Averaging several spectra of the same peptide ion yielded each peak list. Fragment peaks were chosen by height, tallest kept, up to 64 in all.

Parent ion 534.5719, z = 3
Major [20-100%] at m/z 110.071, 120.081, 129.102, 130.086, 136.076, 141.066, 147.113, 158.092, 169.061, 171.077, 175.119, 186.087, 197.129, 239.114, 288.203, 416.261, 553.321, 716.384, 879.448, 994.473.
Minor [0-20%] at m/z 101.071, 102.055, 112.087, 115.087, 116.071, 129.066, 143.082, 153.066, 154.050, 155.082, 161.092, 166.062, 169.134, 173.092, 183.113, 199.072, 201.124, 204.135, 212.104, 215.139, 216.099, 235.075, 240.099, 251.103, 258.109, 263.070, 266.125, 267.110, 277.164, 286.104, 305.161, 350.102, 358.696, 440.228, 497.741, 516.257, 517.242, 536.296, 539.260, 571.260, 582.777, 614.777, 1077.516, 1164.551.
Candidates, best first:
1) ANTSSM[Oxidation]DYYHQLR 0.99
Molecular formula: C67H100N20O24S | Monoisotopic mass: 1600.6940 Da | Bond coverage: 10 of 12 | Protein: Bifunctional aspartokinase/homoserine dehydrogenase 1 (thrA, P00561) | Organism: Escherichia coli | Residues the ladder does not order: A1-N2, T3-S4
Annotation: 175.12 [y1 +R]; 288.20 [y2 +L]; 416.26 [y3 +Q]; 553.32 [y4 +H]; 277.16 [y4(2+)]; 716.38 [y5 +Y]; 358.70 [y5(2+)]; 879.45 [y6 +Y]; 440.23 [y6(2+)]; 994.47 [y7 +D]; 497.74 [y7(2+)]; 571.26 [y8(2+) +M[Oxidation]]; 614.78 [y9(2+) +S]; 186.09 [b2 +AN]; 536.30 [y4-17]; 1077.52 [y8-64]; 539.26 [y8-64(2+)]; 1164.55 [y9-64]; 582.78 [y9-64(2+)]; 169.06 [b2-17]; 158.09 [a2]; 216.10 [internal NT]; 235.08 [internal SM[Oxidation]]; 263.07 [internal M[Oxidation]D]; 266.13 [internal HQ]; 350.10 [internal SM[Oxidation]D]; 101.07 [imm(Q)]; 110.07 [imm(H)]; 112.09 [imm(R-17)]; 136.08 [imm(Y)]

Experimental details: The specimen is from Escherichia coli. Note that fragmentation was by HCD.